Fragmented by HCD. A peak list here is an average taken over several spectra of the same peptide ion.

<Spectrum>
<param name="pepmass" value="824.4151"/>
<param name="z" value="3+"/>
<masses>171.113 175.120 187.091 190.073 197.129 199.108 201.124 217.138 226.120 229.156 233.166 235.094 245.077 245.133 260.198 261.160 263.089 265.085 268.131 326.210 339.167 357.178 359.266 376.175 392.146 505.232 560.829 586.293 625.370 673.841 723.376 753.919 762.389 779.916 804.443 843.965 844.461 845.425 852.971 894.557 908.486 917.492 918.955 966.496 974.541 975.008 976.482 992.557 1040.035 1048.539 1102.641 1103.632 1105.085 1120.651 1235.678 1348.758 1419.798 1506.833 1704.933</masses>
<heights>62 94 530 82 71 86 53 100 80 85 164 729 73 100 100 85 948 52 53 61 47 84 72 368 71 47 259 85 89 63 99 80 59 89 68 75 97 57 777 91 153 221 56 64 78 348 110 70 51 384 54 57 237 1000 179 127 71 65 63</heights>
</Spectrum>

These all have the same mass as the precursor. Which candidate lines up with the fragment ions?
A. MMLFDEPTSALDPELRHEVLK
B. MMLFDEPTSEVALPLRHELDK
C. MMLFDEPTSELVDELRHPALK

It is A, MMLFDEPTSALDPELRHEVLK.

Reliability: high, 99%
Fragment annotation: PT-CO internal at 171.113, PT internal at 199.108, ML-CO internal at 217.138, LF-CO internal at 233.166, a2 at 235.094, b2-H2O at 245.077, ML internal at 245.133, y2 at 260.198, LF internal at 261.160, b2 at 263.089, PTSA internal at 357.178, y3 at 359.266, b3 at 376.175, FDE internal at 392.146, b4-H2O at 505.232, y9++ at 560.829, y5 at 625.370, y13++ at 753.919, PELRHE internal at 762.389, y14++ at 804.443, y15-H2O++ at 843.965, y15-NH3++ at 844.461, y15++ at 852.971, y7 at 894.557, y16-H2O++ at 908.486, y16++ at 917.492, y17-NH3++ at 966.496, y17++ at 975.008, y18-NH3++ at 1040.035, y18++ at 1048.539, y9-H2O at 1102.641, y9-NH3 at 1103.632, y19++ at 1105.085, y9 at 1120.651, y10 at 1235.678, y11 at 1348.758, y12 at 1419.798, y13 at 1506.833, y15 at 1704.933